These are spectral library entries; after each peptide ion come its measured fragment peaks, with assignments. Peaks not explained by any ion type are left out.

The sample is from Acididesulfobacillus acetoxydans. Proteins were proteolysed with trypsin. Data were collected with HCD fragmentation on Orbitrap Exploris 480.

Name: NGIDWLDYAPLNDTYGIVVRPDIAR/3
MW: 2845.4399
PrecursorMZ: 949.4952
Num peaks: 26
144.077 4 a2
159.093 11 Imm-W
172.072 25 b2
175.121 7 y1
285.157 24 b3
302.116 8 DW internal
359.242 23 y3
400.183 22 b4
415.200 5 IDW internal
558.268 6 a5
569.239 10 b5-NH3
571.320 5 y5
586.271 11 b5
680.396 19 y12++
682.325 7 b6-NH3
699.345 5 b6
891.489 5 y16-NH3++
900.001 100 y16++
935.520 51 y17++
1017.048 56 y18++
1066.070 7 y19-NH3++
1074.571 81 y19++
1131.113 52 y20++
1224.155 19 y21++
1273.156 5 y22-NH3++
1281.684 29 y22++
Confidence: confident

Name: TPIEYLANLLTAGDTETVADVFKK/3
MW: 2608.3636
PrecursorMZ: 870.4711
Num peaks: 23
120.082 19 Imm-F
129.104 44 y1-H2O
147.115 33 y1
171.114 32 a2
199.109 19 b2
340.186 17 PIE internal
441.236 27 b4
521.353 21 y4
604.308 21 b5
707.413 36 y6
717.388 32 b6
806.485 18 y7
864.797 25 prec-NH3+++
885.453 19 b8-NH3
902.464 100 b8
907.529 36 y8
998.529 35 b9-NH3
1015.547 58 b9
1036.568 33 y9
1252.649 30 y11
1309.665 70 y12
1380.695 44 y13
1481.758 70 y14
Confidence: confident

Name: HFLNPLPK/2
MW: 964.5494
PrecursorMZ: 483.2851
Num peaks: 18
110.072 66 Imm-H
120.082 8 Imm-F
129.103 35 y1-H2O
130.088 11 y1-NH3
147.113 18 y1
226.157 18 y2-H2O
244.167 90 y2
257.142 18 a2
285.136 32 b2
380.211 8 b3-H2O
398.224 9 b3
454.306 9 y4
512.265 100 b4
609.320 12 b5
681.438 17 y6
694.408 14 a6
722.402 33 b6
828.503 21 y7
Confidence: confident